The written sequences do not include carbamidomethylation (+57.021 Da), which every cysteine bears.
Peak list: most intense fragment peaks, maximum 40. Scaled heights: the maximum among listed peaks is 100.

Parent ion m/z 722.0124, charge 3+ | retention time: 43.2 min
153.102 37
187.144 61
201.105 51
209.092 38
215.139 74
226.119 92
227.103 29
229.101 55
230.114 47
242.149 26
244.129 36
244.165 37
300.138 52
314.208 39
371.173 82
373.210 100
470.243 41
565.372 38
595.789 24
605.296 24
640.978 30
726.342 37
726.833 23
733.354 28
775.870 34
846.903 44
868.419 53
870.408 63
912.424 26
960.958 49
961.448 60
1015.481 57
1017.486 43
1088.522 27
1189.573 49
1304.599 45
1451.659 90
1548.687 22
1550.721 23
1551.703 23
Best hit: DKPMAAVFDTAFHQTMPEK (prob. 99%)
Modifications: none; Elemental formula: C96H146N24O29S2; Calculated mass: 2163.0129 Da; Precursor error: +1.1 ppm; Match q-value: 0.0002; Neutral mass: 2163.015 Da
Assigned peaks:
ion	m/z
y3	373.21
y5	605.30
y6	733.35
y7	870.41
y8	1017.49
y9	1088.52
y10	1189.57
y11	1304.60
y12	1451.66
y12++	726.34
y13	1550.72
y13++	775.87
y15++	846.90
y16++	912.42
y17++	960.96
b2	244.13
b2-H2O	226.12
b2-NH3	227.10
internal PM-CO	201.11
internal PM	229.10
internal QT	230.11
internal AAV	242.15
internal PMA	300.14
internal PMAA	371.17
internal PMAAV	470.24

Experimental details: The study's record names Anaerostipes caccae and Pseudoramibacter alactolyticus. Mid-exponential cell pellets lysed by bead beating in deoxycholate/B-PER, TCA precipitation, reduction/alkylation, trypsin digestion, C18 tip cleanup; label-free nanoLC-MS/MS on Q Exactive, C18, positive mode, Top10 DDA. Conditions of this sample: material: cells; time: mid-exponential phase. Cleaved with trypsin. The peptide ions were fragmented by HCD; the mass spectrometer was Q Exactive.